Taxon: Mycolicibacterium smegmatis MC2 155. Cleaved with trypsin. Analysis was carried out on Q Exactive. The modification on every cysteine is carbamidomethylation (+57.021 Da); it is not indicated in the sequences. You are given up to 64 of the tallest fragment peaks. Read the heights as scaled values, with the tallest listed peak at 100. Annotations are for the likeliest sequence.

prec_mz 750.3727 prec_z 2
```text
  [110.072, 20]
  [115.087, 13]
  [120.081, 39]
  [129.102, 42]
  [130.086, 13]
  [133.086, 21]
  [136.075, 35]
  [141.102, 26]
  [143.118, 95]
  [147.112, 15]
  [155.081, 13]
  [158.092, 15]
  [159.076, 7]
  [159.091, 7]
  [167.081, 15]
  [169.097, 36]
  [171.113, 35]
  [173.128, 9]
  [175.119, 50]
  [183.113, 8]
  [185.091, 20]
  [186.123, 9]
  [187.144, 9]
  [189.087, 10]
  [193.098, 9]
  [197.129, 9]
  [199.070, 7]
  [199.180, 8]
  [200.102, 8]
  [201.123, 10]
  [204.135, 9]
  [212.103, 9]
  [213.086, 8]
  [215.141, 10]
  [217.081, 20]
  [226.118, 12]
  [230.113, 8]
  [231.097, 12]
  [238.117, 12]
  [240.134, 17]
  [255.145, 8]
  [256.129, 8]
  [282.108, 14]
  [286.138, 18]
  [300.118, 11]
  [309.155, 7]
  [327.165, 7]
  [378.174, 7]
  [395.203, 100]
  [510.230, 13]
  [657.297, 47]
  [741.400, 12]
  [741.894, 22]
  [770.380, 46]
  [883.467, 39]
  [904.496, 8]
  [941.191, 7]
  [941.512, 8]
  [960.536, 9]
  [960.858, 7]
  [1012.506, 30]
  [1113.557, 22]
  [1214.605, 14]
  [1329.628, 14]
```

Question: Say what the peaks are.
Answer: 175.119 (y1); 395.203 (y3); 510.230 (y4); 657.297 (y5); 770.380 (y6); 883.467 (y7); 1012.506 (y8); 1113.557 (y9); 1214.605 (y10); 1329.628 (y11); 171.113 (b2); 286.138 (b3); 158.092 (y1-NH3); 378.174 (y3-NH3); 143.118 (a2); 189.087 (internal DT-CO); 199.070 (internal DT-H2O); 213.086 (internal TE-H2O); 217.081 (internal DT); 231.097 (internal TE); 120.081 (Imm-F); 136.075 (Imm-Y)

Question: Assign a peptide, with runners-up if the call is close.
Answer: GIDTTELIFDGYR
Posterior probability: 0.99
Next best: none in contention

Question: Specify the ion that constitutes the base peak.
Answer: m/z 395.203 is labelled y3, which refers to the last 3 residues (GYR), charge 1+.

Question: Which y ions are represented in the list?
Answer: y1, y3, y4, y5, y6, y7, y8, y9, y10 and y11.

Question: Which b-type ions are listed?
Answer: b2 and b3.

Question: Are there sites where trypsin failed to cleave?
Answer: Zero.